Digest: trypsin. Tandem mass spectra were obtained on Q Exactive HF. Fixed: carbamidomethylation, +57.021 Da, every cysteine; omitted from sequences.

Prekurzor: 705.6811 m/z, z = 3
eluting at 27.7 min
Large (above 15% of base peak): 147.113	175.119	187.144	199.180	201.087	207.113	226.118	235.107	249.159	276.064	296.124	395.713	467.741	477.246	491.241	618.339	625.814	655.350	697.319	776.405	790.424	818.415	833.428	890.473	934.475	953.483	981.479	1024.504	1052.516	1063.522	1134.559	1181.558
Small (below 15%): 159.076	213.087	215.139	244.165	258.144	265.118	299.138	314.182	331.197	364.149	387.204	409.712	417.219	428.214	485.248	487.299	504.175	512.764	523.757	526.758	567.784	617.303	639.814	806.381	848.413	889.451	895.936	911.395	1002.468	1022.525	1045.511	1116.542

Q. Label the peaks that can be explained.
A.
y1 +K 147.113
y3 +PS 331.197
y4 +R 487.299
y5 +M 618.339
y7 +AS 776.405
y8 +G 833.428
y8²⁺ 417.219
y9 +T 934.475
y9²⁺ 467.741
y10 +E 1063.522
y11 +A 1134.559
y11²⁺ 567.784
b5 485.248
b7 +GL 655.350
b8 +Y 818.415
b8²⁺ 409.712
b9 +Y 981.479
b9²⁺ 491.241
b10 +A 1052.516
b10²⁺ 526.758
b11 +E 1181.558
y10-H2O 1045.511
y10-NH3²⁺ 523.757
y11-H2O 1116.542
b14-NH3²⁺ 697.319
a8 790.424
a9 953.483
internal TG 159.076
internal AE 201.087
internal YA-CO 207.113
internal YA 235.107
internal YAE 364.149

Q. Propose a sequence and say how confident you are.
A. GGDRVGLYYAETGASMRPSK (confident)

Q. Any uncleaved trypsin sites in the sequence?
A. Number missed: 1, directly after R4.